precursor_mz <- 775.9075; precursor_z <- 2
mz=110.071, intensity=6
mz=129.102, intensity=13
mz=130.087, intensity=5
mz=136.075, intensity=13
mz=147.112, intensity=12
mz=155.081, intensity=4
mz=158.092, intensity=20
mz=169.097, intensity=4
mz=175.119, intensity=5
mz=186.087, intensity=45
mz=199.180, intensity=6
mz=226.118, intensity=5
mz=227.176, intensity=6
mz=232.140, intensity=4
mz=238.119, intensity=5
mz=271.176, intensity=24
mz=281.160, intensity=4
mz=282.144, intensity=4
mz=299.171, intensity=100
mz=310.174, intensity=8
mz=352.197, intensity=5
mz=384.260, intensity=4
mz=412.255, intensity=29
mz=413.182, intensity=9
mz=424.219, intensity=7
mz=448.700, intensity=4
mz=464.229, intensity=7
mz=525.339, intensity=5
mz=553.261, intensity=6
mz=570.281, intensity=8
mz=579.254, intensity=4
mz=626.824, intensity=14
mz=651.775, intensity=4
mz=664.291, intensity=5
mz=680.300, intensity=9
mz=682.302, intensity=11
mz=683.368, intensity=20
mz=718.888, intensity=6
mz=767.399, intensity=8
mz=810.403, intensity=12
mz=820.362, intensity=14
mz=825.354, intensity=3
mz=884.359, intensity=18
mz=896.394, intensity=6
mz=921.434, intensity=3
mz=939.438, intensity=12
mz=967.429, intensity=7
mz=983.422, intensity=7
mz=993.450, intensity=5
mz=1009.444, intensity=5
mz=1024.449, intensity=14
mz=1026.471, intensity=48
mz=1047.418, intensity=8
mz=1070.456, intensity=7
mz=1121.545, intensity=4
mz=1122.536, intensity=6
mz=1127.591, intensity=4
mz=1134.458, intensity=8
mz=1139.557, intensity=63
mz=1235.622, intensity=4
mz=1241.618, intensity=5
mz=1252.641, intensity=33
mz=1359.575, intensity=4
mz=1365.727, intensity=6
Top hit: NALLLSEKEENYK, probability 50%; NALILSEKEENYK, probability 50%
The I/L forms fit the peaks equally well.
Measured neutral mass: 1549.800 Da
Fragment annotation (best match): 147.112 [y(1)], 310.174 [y(2)], 424.219 [y(3)], 553.261 [y(4)], 682.302 [y(5)], 810.403 [y(6)], 939.438 [y(7)], 1026.471 [y(8)], 1139.557 [y(9)], 570.281 [y(9)++], 1252.641 [y(10)], 626.824 [y(10)++], 1365.727 [y(11)], 683.368 [y(11)++], 718.888 [y(12)++], 186.087 [b(2)], 299.171 [b(3)], 412.255 [b(4)], 525.339 [b(5)], 1127.591 [b(10)], 129.102 [y(1)-H2O], 130.087 [y(1)-NH3], 664.291 [y(5)-H2O], 921.434 [y(7)-H2O], 1009.444 [y(8)-NH3], 1121.545 [y(9)-H2O], 1122.536 [y(9)-NH3], 1235.622 [y(10)-NH3], 281.160 [b(3)-H2O], 282.144 [b(3)-NH3], 158.092 [a(2)], 271.176 [a(3)], 384.260 [a(4)], 767.399 [p-NH3++], 199.180 [LL-CO internal], 227.176 [LL internal], 136.075 [immonium Y]
Probably co-isolated: TLHPDNM[Oxidation]AAGPASYGM[Oxidation]TDTMGR [z=3] - 175.119 [y(1)], 232.140 [y(2)], 352.197 [b(3)], 464.229 [y(4)], 579.254 [y(5)], 680.300 [y(6)], 825.354 [b(7)], 884.359 [y(8)], 896.394 [b(8)], 967.429 [b(9)], 1024.449 [b(10)], 1047.418 [y(9)], 1134.458 [y(10)]

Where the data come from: Peptides were produced with trypsin as the protease.